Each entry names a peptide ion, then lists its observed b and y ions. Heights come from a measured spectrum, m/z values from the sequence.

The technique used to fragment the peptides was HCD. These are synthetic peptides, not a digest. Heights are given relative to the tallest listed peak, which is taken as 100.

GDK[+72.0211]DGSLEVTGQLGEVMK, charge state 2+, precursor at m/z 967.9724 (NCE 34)
147.113:68% [y1+];173.056:15% [b2+];278.153:59% [y2+];373.172:97% [b3+];377.222:53% [y3+];488.199:21% [b4+];506.264:23% [y4+];563.286:75% [y5+]
632.252:24% [b6+];676.370:64% [y6+];861.450:100% [y8+];962.498:86% [y9+];1061.566:65% [y10+];1190.609:99% [y11+];1303.693:49% [y12+];1447.746:27% [y14+]
1657.792:22% [b16+]

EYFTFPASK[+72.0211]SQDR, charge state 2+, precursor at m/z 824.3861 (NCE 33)
175.119:12% [y1+];290.146:1% [y2+];293.113:15% [b2+];418.204:1% [y3+];440.182:4% [b3+];480.741:9% [y8++];541.229:2% [b4+];554.275:3% [y9++]
705.353:2% [y5+];792.385:7% [y6+];863.422:8% [y7+];960.474:100% [y8+];1107.543:16% [y9+];1208.591:16% [y10+];1355.659:5% [y11+]

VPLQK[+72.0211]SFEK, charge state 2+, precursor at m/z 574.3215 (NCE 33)
147.113:47% [y1+];197.128:27% [b2+];276.155:9% [y2+];419.719:2% [y6++];423.224:4% [y3+];438.271:2% [b4+];476.261:4% [y7++];510.256:21% [y4+]
524.787:100% [y8++];710.372:28% [y5+];725.419:3% [b6+];838.430:51% [y6+];872.488:3% [b7+];951.515:56% [y7+];1048.567:33% [y8+]